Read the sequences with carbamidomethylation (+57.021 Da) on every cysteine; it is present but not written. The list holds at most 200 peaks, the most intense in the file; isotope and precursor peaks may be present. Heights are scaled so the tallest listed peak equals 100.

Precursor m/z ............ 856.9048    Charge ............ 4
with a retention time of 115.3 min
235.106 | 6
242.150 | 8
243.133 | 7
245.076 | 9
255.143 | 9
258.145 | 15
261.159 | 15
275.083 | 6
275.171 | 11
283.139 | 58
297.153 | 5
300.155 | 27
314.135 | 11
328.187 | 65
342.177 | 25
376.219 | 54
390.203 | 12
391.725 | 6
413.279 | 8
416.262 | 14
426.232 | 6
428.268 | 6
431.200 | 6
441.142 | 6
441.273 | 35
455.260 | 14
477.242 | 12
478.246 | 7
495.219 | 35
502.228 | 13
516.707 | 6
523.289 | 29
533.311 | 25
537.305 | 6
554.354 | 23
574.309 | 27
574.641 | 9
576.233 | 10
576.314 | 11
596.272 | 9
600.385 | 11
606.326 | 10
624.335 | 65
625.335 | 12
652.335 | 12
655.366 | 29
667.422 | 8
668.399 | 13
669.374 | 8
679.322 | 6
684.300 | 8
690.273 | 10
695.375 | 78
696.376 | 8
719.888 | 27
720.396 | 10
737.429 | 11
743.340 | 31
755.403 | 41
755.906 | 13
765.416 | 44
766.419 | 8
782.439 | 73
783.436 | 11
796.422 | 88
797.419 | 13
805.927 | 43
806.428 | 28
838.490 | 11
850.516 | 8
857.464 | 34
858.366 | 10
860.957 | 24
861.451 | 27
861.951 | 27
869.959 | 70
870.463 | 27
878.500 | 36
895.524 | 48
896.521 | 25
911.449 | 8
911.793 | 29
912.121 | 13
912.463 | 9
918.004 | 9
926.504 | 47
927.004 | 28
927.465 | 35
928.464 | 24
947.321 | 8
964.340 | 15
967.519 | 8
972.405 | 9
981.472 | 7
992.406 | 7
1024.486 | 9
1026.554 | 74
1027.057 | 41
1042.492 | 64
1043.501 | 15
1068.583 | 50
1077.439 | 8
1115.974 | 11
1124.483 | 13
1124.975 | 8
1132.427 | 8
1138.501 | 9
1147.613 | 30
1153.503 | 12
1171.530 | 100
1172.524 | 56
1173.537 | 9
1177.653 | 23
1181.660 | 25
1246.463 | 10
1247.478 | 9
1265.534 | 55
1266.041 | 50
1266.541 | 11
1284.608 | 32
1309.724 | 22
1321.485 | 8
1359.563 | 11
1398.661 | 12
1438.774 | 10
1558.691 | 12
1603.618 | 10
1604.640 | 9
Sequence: LDVLINNIPGGAPDTFDNCNIEDMTATFTQK, 99%
Molecular formula: C147H230N38O52S2 | Mass error: -1.8 ppm | Explained intensity: 54% | Bond coverage: 19 of 30 | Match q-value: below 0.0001 | Protein: NADPH-dependent reductase BacG (bacG, P39644) | Taxon: Bacillus subtilis | Residues whose order the peaks leave open: L1-V3, P9-A12, P13-N18, Q30-K31
Peak identities: 275.171 is y2, 376.219 is y3, 523.289 is y4, 624.335 is y5, 695.375 is y6, 796.422 is y7, 927.465 is y8, 1042.492 is y9, 1171.530 is y10, 1284.608 is y11, 1398.661 is y12, 1558.691 is y13, 1124.483 is y19²⁺, 1265.534 is y23²⁺, 328.187 is b3, 441.273 is b4, 554.354 is b5, 668.399 is b6, 782.439 is b7, 895.524 is b8, 1177.653 is b12, 258.145 is y2-NH3, 606.326 is y5-H2O, 390.203 is y7-NH3²⁺, 1024.486 is y9-H2O, 1115.974 is y19-NH3²⁺, 765.416 is b7-NH3, 878.500 is b8-NH3, 413.279 is a4, 243.133 is internal IE, 245.076 is internal ED, 275.083 is internal NC, 283.139 is internal PGGA, 314.135 is internal PDT, 342.177 is internal INN, 455.260 is internal LINN, 495.219 is internal PGGAPD, 576.233 is internal PDTFD, 690.273 is internal PDTFDN, 625.335 is y5 M+1, 696.376 is y6 M+1, 766.419 is b7-NH3 M+1, 783.436 is b7 M+1, 797.419 is y7 M+1, 896.521 is b8 M+1, 928.464 is y8 M+1, 1043.501 is y9 M+1, 1124.975 is y19²⁺ M+1, 1172.524 is y10 M+1, 1173.537 is y10 M+2, 1266.041 is y23²⁺ M+1, 1266.541 is y23²⁺ M+2

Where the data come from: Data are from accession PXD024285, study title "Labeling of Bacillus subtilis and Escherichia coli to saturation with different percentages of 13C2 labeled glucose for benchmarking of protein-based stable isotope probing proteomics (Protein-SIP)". The study covers Escherichia coli and Bacillus subtilis subsp. subtilis 6051-HGW. Experimental condition: strain: ATCC 6051; material: cells; medium: Bacillus minimal medium with glucose; treatment: glucose-2-13C labeling; dose: 0% 13C2 glucose (natural abundance). Peptides were produced with trypsin as the protease. Run on Q Exactive Plus, fragmented with HCD.